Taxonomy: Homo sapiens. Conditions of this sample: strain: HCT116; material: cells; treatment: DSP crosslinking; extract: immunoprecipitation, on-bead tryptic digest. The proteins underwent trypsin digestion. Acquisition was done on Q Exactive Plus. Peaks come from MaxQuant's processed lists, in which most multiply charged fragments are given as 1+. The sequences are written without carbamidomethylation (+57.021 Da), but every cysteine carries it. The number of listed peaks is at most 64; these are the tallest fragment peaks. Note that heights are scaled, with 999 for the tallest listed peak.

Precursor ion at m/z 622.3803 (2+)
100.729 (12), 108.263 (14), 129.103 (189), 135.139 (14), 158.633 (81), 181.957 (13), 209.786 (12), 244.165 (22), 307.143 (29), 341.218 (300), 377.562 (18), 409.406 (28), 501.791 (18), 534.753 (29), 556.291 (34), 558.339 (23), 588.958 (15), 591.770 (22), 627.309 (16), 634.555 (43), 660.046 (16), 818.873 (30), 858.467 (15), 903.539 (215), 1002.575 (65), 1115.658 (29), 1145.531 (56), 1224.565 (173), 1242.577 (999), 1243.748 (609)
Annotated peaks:
244.165	y2 +PK
341.218	y3 +P
1002.575	y10
501.791	y10++
1115.658	y11 +L
558.339	y11++
903.539	b9
129.103	y1-H2O
1243.748	precursor
Likeliest peptide: KLAVGSHPLPPK (90%)
Modifications: none
Theoretical neutral mass: 1242.7448 Da
Share of listed intensity explained: 47%
Bonds covered: 4 of 11
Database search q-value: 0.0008
Measured neutral mass: 1242.746 Da